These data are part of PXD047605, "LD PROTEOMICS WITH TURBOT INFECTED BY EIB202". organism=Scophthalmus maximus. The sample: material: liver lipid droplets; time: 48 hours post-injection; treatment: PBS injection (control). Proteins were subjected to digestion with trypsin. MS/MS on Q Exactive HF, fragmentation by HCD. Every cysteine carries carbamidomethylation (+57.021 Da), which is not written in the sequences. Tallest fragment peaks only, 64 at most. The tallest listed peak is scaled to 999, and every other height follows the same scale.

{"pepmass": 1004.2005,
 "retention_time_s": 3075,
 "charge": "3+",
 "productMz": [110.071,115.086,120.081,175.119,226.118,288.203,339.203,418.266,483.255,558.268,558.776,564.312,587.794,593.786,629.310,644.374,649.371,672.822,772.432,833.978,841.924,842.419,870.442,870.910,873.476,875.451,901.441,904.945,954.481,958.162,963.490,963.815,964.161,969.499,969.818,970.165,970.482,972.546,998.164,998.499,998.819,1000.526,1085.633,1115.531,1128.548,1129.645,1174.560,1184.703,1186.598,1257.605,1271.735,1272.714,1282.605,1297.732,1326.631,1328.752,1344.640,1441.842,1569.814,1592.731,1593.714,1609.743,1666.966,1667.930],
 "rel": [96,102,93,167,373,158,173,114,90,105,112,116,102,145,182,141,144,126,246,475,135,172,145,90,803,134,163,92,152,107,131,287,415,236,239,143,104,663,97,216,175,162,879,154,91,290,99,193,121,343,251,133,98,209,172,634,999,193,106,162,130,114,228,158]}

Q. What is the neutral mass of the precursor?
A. Using (m/z − 1.00728) × 3, the mass is 3009.580 Da.

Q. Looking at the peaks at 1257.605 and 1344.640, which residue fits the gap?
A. A residue mass of 87.032, that of serine (S), matches the observed gap of 87.035.

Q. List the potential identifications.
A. {"KGTNVESGQVDAASPQLGSVLVTQQEVLR": "99%"}

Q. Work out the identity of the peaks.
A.
mz,ion
1344.64,b_14
1085.63,y_9
873.48,y_7
972.55,y_8
1328.75,y_12
833.98,y_15++
226.12,internal PQ
1257.61,b_13
1271.74,y_11
772.43,y_6
1666.97,y_15
1441.84,y_13
1184.70,y_10
629.31,b_13++
339.20,internal PQL
1326.63,b_14-H2O
842.42,b_17++ M+1
175.12,y_1
901.44,b_9
288.20,y_2
1115.53,b_11
954.48,b_20-H2O++
593.79,b_12++
870.44,b_18++
644.37,y_5
841.92,b_17++
963.49,b_20++
672.82,b_14++
558.27,b_11++
904.95,b_19-H2O++
483.26,b_5-NH3